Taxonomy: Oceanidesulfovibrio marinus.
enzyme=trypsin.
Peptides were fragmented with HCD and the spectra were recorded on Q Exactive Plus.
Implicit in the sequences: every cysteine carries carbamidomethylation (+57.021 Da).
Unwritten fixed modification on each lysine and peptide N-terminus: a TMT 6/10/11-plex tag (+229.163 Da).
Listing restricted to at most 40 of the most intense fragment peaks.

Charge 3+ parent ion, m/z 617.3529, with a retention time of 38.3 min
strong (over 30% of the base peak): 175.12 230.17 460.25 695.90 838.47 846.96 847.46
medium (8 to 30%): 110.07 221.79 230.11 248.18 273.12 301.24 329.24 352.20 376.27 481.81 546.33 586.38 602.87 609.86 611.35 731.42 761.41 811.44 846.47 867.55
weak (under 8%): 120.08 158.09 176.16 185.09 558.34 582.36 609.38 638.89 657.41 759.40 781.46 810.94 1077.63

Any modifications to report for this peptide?
No, nothing to report.

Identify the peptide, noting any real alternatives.
VFKEELADAVDR [firm]

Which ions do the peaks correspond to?
y1: 175.12
y4: 460.25
y7: 759.40
y11 2+: 761.41
b1: 329.24
b4 2+: 481.81
b5 2+: 546.33
b6 2+: 602.87
b8 2+: 695.90
b9 2+: 731.42
b11 2+: 838.47
y1-NH3: 158.09
y2-NH3: 273.12
a1: 301.24
p-H2O 3+: 611.35
imm F: 120.08
tag ion: 230.17

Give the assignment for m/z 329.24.
You are looking at b1 at m/z 329.24, which corresponds to the first residue (V), charge 1+.

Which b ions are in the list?
b1, b4, b5, b6, b8, b9 and b11.